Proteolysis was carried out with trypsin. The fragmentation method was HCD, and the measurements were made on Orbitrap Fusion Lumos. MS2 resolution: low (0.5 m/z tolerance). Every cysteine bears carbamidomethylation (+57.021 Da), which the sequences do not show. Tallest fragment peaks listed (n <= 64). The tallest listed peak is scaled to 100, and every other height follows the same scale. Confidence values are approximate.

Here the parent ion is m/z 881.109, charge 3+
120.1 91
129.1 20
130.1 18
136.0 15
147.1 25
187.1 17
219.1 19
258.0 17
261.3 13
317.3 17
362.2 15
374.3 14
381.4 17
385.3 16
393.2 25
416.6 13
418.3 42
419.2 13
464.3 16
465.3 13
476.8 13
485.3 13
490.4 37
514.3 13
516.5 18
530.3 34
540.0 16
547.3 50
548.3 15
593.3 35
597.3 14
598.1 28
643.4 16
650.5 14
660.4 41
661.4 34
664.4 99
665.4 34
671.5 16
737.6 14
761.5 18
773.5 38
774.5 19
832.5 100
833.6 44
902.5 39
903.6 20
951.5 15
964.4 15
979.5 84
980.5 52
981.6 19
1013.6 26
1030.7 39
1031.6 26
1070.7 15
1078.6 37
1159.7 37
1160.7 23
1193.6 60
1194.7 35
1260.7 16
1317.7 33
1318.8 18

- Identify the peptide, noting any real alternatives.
  AAIHAEAPAFVDMGTEQEILETGIK
ID confidence: confident
Other candidates: none in contention

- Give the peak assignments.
  Imm-F (120.1), y1-H2O (129.1), y1 (147.1), y3 (317.3), b8++ (381.4), b4 (393.2), y4 (418.3), y4 M+1 (419.2), b5 (464.3), b10++ (490.4), y5-NH3 (530.3), b11++ (540.0), y5 (547.3), y5 M+1 (548.3), b6 (593.3), b12++ (597.3), y6-NH3 (643.4), y12-H2O++ (650.5), y6 (660.4), b7 (664.4), b7 M+1 (665.4), b8 (761.5), y7 (773.5), y7 M+1 (774.5), y8 (902.5), y8 M+1 (903.6), a10 (951.5), b10 (979.5), b10 M+1 (980.5), y9-NH3 (1013.6), y9 (1030.7), y9 M+1 (1031.6), b11 (1078.6), y10 (1159.7), y10 M+1 (1160.7), b12 or y22++ (1193.6), y11 (1260.7), y12 (1317.7), y12 M+1 (1318.8)

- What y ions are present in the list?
  y1, y3, y4, y5, y6, y7, y8, y9, y10, y11 and y12.

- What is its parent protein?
  ATP synthase subunit beta (A0A913WY50), residues 176 to 200.

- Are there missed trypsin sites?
  No.